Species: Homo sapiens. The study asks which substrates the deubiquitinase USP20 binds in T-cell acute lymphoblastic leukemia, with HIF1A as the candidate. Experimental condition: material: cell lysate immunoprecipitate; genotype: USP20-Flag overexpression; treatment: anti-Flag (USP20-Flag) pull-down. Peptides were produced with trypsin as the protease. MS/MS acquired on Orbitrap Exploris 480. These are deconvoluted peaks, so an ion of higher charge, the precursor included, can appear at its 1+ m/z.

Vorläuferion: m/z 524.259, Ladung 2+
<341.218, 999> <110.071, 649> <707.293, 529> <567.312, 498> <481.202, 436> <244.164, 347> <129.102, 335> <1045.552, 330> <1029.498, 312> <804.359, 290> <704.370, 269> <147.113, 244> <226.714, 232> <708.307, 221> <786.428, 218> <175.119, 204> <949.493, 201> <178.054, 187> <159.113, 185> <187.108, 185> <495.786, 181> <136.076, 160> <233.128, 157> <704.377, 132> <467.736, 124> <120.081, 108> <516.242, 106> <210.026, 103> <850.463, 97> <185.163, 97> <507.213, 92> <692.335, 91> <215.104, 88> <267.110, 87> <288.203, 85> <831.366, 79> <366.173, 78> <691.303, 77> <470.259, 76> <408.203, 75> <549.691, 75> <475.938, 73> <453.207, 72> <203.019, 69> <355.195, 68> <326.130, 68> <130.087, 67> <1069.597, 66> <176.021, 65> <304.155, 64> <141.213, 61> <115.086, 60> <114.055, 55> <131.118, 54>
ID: (ac)-ATEHPEPPK
P(correct): 0.99
Other possibilities: nothing close
PTMs: acetylation on the N-terminus; Chemical formula: C46H70N12O16; Monoisotopic mass: 1046.5033 Da; Matched intensity: 56%; Bonds covered: 8 of 8; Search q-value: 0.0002; Species: Homo sapiens; Order not fixed by the main ion series: none
Ion assignments: H immonium (110.071), b1 (114.055), y1-H2O (129.102), y1-NH3 (130.087), y1 (147.113), a2 (187.108), b2 (215.104), y2 (244.164), EH internal (267.110), b3-H2O (326.130), y3 (341.218), y7-H2O^2 (408.203), a4 (453.207), y8^2 (467.736), y4 (470.259), b4 (481.202), y5 (567.312), y6 (704.370), b6 (707.293), b7 (804.359)